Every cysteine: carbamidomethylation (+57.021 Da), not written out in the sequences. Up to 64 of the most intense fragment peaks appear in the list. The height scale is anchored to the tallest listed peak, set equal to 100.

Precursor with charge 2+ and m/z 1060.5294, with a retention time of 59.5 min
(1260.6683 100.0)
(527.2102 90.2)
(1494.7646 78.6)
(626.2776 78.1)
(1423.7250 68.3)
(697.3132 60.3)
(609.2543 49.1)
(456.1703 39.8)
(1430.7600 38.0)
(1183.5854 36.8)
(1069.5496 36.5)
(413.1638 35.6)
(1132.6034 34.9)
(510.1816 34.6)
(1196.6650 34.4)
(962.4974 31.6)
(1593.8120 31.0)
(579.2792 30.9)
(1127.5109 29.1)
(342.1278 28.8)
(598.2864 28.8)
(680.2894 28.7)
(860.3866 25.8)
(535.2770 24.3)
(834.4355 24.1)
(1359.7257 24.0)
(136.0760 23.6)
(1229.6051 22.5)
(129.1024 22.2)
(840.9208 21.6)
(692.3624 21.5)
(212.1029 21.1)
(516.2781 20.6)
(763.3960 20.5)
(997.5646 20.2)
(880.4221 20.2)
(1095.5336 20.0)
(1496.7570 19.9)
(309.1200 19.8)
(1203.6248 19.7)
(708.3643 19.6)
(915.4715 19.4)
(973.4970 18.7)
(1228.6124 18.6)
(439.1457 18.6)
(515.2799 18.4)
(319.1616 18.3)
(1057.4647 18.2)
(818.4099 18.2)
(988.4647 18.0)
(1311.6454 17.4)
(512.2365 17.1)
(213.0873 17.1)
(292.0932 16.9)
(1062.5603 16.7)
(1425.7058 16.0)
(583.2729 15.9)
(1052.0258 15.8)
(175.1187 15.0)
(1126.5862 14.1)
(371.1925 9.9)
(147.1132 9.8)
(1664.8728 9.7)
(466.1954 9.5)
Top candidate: NPDEAVAYGAAVQAAILM[Oxidation]GDK 99%
Elemental formula: C91H146N24O32S | Precursor error: +8.8 ppm | Matched intensity: 73% | Backbone bonds with an ion: 16 of 20 | Order taken from the database: N1-P2, D3-E4, A11-V12, G19-D20
Explained peaks: y1-H2O (129.1024), imm. Y (136.0760), y1 (147.1132), b2 (212.1029), PD internal (213.0873), b3-H2O (309.1200), y3 (319.1616), PDE internal (342.1278), EAVA internal (371.1925), PDEA internal (413.1638), b4-NH3 (439.1457), b4 (456.1703), y4 (466.1954), b5-NH3 (510.1816), PDEAV internal (512.2365), y5-CH4SO (515.2799), b5 (527.2102), y5 (579.2792), PDEAVA internal (583.2729), a6 (598.2864), b6-NH3 (609.2543), b6 (626.2776), b7-NH3 (680.2894), y6 (692.3624), b7 (697.3132), y7 (763.3960), y8 (834.4355), b8 (860.3866), y9 (962.4974), y10-CH4SO (997.5646), y11 (1132.6034), y13-CH4SO (1196.6650), y12 (1203.6248), y13 (1260.6683), y14-CH4SO (1359.7257), y14 (1423.7250), y15-CH4SO (1430.7600), y15 (1494.7646), y16 (1593.8120), y17 (1664.8728)

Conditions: The sample was obtained from Homo sapiens. Fragmentation was carried out by HCD.